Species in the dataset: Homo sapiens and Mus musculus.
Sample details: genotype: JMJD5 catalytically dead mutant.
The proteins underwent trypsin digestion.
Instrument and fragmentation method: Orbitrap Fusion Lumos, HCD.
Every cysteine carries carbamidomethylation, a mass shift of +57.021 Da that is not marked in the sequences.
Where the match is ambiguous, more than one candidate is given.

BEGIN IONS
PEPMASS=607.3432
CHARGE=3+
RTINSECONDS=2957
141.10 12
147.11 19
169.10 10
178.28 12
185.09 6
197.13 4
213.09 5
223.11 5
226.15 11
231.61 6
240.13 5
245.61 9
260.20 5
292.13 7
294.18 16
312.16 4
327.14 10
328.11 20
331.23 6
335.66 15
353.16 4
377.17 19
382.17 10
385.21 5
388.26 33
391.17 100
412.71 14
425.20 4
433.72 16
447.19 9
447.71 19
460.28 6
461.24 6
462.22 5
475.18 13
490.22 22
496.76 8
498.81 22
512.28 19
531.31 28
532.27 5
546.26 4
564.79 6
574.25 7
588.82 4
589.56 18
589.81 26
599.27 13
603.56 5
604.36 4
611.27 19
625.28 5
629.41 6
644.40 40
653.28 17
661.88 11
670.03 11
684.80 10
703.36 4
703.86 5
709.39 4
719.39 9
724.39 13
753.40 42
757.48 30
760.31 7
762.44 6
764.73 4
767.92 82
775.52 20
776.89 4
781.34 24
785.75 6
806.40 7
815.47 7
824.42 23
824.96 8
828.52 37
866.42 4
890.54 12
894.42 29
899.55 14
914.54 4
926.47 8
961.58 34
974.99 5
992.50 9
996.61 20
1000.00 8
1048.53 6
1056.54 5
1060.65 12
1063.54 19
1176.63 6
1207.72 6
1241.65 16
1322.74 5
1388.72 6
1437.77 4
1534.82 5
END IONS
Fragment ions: 147.11 (y1), 226.15 (b2), 240.13 (int(PAA)), 260.20 (y2), 312.16 (int(PVD)), 331.23 (y3), 385.21 (int(IAEA)), 412.71 (b8++), 460.28 (y4), 461.24 (b9++), 496.76 (b10++), 498.81 (y10++), 531.31 (y5), 532.27 (b11++), 588.82 (b12++), 599.27 (int(PVDATD)), 644.40 (y6), 709.39 (b7), 757.48 (y7), 806.40 (b8-H2O), 824.42 (b8), 828.52 (y8), 899.55 (y9), 992.50 (b10), 996.61 (y10), 1063.54 (b11), 1176.63 (b12)
Potential peptides:
* PKPVDATDPAALIAEALK: 99%
Modified residues: none | Matched intensity: 28% | Backbone bonds with an ion: 12 of 17 | From protein: Mitochondrial fission regulator 1 (MTFR1, Q15390) | Protein positions: 262-279 | Organism: Homo sapiens | Neutral mass: 1819.008 Da | Order not fixed by the main ion series: P1-K2, P3-T7